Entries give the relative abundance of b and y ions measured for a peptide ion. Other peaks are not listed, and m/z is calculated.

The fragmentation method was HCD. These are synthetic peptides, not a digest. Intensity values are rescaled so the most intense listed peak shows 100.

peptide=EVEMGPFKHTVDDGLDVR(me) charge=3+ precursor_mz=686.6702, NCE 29
189.135	9	y1+
229.118	26	b2+
288.203	100	y2+
358.161	23	b3+
570.786	8	y10++
573.336	19	y5+
688.362	9	y6+
743.338	8	b13++
756.894	29	y13++
771.848	6	b14++
785.405	91	y14++
803.389	44	y7+
850.925	56	y15++
885.904	26	b16++
902.458	27	y8+
915.446	79	y16++
1003.505	21	y9+
1140.564	17	y10+

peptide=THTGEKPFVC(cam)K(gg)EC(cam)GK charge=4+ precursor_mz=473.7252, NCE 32
147.113	10	y1+
204.134	25	y2+
239.114	100	b2+
340.162	18	b3+
364.165	51	y3+
368.176	2	y5++
376.190	5	b7++
397.183	6	b4+
413.527	1	y9+++
448.192	3	y6++
449.725	13	b8++
493.208	41	y4+
497.726	2	y7++
499.259	11	b9++
510.245	2	b12+++
518.246	1	y12+++
526.226	23	b5+
551.929	2	y13+++
563.589	2	b13+++
571.260	3	y8++
579.274	15	b10++
597.615	2	y14+++
619.786	13	y9++
654.321	11	b6+
683.834	2	y10++
735.345	10	y5+
748.355	7	y11++
776.866	3	y12++
895.376	9	y6+
994.444	6	y7+
997.510	3	b9+
1141.513	2	y8+
1157.541	1	b10+
1238.566	2	y9+

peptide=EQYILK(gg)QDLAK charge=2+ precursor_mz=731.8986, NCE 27
147.113	11	y1+
218.150	11	y2+
258.108	35	b2+
331.234	7	y3+
421.172	25	b3+
446.261	12	y4+
465.274	7	y7++
521.816	8	y8++
534.256	12	b4+
574.320	31	y5+
603.348	20	y9++
647.340	4	b5+
667.377	3	y10++
816.457	67	y6+
889.478	3	b6+
929.541	100	y7+
1042.625	46	y8+
1132.563	2	b8+
1205.689	53	y9+
1316.684	1	b10+

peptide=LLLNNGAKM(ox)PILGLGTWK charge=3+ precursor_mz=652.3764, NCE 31
147.113	11	y1+
227.175	82	b2+
333.192	14	y2+
340.259	10	b3+
434.240	5	y3+
454.302	5	b4+
491.261	20	y4+
492.797	13	y9++
566.315	8	y10++
604.345	10	y5+
661.367	69	y6+
694.392	6	y13++
751.413	18	y14++
774.451	92	y7+
808.435	30	y15++
824.499	9	b8+
864.977	32	y16++
887.535	8	y8+
921.519	9	y17++
971.534	11	b9+
984.588	100	y9+
1068.587	5	b10+
1131.623	13	y10+

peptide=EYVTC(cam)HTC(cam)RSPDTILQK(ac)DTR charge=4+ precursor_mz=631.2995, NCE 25
175.119	3	y1+
276.167	30	y2+
281.153	10	y4++
293.113	3	b2+
345.182	16	y5++
391.194	27	y3+
401.725	48	y6++
458.267	3	y7++
561.299	62	y4+
623.979	4	y15+++
689.358	100	y5+
711.005	39	y17+++
711.335	41	b17+++
744.028	38	y18+++
798.383	4	y19+++
802.442	64	y6+
804.333	42	b13++
860.875	47	b14++
917.417	16	b15++
935.465	5	y15++
981.446	18	b16++

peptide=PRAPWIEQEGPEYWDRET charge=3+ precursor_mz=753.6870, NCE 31
120.066	12	y1+
254.161	20	b2+
304.669	13	b5++
325.198	13	b3+
361.211	13	b6++
405.209	32	y3+
422.251	4	b4+
425.732	28	b7++
435.193	4	y6++
489.761	30	b8++
520.236	42	y4+
548.241	58	y8++
554.283	16	b9++
576.751	19	y9++
582.793	17	b10++
608.330	100	b5+
631.320	4	b11++
695.841	9	b12++
706.315	97	y5+
721.414	96	b6+
850.457	86	b7+
869.379	80	y6+
978.516	31	b8+
998.421	26	y7+
1070.498	5	b17++
1095.474	69	y8+
1107.558	41	b9+
1152.496	88	y9+
1164.580	40	b10+
1281.538	36	y10+
1390.675	4	b12+
1409.597	11	y11+
1538.639	10	y12+

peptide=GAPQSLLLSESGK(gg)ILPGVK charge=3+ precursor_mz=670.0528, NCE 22
129.066	12	b2+
226.119	25	b3+
400.255	37	y4+
506.811	12	y9++
513.340	12	y5+
614.848	37	y11++
626.424	12	y6+
671.390	25	y12++
727.932	37	y13++
784.475	25	y14++
827.991	75	y15++
892.020	25	y16++
940.546	100	y17++